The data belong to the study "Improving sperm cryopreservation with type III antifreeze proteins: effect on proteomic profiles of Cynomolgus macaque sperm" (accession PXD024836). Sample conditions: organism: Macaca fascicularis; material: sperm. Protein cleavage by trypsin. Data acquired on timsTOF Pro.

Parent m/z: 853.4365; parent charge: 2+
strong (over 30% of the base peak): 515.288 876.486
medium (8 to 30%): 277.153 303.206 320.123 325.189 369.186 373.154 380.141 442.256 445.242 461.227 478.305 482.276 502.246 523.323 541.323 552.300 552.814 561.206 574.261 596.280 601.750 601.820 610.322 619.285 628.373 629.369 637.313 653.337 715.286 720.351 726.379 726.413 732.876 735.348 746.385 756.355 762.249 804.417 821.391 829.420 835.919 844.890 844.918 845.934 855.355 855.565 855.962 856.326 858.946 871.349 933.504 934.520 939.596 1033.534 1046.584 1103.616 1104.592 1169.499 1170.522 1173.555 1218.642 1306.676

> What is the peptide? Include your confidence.
VDVSSN(deam)GLGTFIPDKR (98%)

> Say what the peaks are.
515.288 = y4; 628.373 = y5; 876.486 = y7; 933.504 = y8; 1046.584 = y9; 1103.616 = y10; 1218.642 = y11; 653.337 = y12²⁺; 746.385 = y14²⁺; 1173.555 = b12-H2O; 844.918 = precursor-NH3²⁺

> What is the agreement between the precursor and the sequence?
Referenced to the computed m/z of 853.4414, the error is -5.8 ppm.